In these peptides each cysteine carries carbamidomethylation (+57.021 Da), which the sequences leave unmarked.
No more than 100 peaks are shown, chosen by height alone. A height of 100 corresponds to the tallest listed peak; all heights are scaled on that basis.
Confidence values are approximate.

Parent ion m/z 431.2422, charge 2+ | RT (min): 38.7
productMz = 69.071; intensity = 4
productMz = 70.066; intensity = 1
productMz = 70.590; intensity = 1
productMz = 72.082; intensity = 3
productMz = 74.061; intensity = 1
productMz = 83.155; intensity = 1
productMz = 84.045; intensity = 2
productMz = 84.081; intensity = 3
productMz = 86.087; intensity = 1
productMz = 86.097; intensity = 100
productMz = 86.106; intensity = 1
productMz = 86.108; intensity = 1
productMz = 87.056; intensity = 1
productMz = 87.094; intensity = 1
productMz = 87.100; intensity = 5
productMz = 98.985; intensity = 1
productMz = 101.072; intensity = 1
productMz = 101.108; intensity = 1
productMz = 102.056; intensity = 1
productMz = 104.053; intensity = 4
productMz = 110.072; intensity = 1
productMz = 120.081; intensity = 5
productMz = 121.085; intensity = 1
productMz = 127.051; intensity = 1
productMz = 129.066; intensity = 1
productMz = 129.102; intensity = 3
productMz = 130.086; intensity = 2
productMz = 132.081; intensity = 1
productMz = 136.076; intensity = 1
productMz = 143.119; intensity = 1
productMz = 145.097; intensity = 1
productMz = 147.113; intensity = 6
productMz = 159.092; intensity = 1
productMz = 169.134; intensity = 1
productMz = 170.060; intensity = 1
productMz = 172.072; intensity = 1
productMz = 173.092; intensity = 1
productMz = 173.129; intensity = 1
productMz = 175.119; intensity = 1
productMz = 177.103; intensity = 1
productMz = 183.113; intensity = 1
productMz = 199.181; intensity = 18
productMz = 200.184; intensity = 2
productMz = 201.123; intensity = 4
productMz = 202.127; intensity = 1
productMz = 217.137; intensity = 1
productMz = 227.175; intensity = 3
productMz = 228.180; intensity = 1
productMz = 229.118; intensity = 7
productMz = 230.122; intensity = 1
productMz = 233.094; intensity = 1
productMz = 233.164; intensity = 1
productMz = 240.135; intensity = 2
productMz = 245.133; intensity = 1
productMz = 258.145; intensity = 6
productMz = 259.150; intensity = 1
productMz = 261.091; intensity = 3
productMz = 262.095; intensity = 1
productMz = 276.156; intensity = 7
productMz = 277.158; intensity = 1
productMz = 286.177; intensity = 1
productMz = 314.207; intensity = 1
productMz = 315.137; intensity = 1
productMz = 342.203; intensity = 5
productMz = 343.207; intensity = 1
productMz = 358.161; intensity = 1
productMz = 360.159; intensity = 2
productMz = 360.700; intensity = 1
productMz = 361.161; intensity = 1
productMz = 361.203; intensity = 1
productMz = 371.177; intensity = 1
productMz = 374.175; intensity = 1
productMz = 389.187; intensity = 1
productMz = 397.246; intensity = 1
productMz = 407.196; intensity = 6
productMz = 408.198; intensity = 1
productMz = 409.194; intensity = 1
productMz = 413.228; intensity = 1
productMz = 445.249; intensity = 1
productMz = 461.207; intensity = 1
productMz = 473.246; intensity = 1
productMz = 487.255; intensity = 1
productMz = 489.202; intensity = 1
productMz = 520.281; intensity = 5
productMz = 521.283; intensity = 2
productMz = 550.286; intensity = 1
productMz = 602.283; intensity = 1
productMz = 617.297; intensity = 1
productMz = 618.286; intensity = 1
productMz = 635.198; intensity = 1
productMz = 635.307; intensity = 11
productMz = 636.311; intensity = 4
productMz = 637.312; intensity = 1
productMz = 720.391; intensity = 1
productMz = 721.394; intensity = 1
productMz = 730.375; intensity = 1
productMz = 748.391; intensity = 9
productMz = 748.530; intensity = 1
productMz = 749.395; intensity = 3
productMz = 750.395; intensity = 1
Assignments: 84.045 is imm E-H2O | 84.081 is imm K-NH3 | 86.097 is imm L/I | 101.108 is imm K | 102.056 is imm E | 104.053 is imm M | 129.102 is y1-H2O | 130.086 is y1-NH3 | 147.113 is y1 | 199.181 is a2 | 200.184 is a2 iso1 | 201.123 is int. LD-CO | 202.127 is int. LD-CO iso1 | 217.137 is int. LM-CO | 227.175 is b2 | 228.180 is b2 iso1 | 229.118 is int. LD | 230.122 is int. LD iso1 | 233.094 is int. ME-CO | 245.133 is int. LM | 258.145 is y2-H2O | 259.150 is y2-H2O iso1 | 261.091 is int. ME | 262.095 is int. ME iso1 | 276.156 is y2 | 277.158 is y2 iso1 | 314.207 is a3 | 342.203 is b3 | 343.207 is b3 iso1 | 360.159 is int. DLM | 361.161 is int. DLM iso1 | 374.175 is int. LME | 389.187 is y3-H2O | 407.196 is y3 | 408.198 is y3 iso1 | 473.246 is int. LDLM | 489.202 is int. DLME | 520.281 is y4 | 521.283 is y4 iso1 | 617.297 is y5-H2O | 618.286 is y5-NH3 | 635.307 is y5 | 636.311 is y5 iso1 | 637.312 is y5 iso2 | 730.375 is y6-H2O | 748.391 is y6 | 749.395 is y6 iso1 | 750.395 is y6 iso2
Candidate peptides:
  ILDLMEK [99%]
Chemical formula: C38H68N8O12S
Calculated monoisotopic mass: 860.4677 Da
Backbone bonds with an ion: 6 of 6
Observed mass: 860.470 Da

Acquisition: Peptides were produced with trypsin as the protease. Fragmentation method: HCD.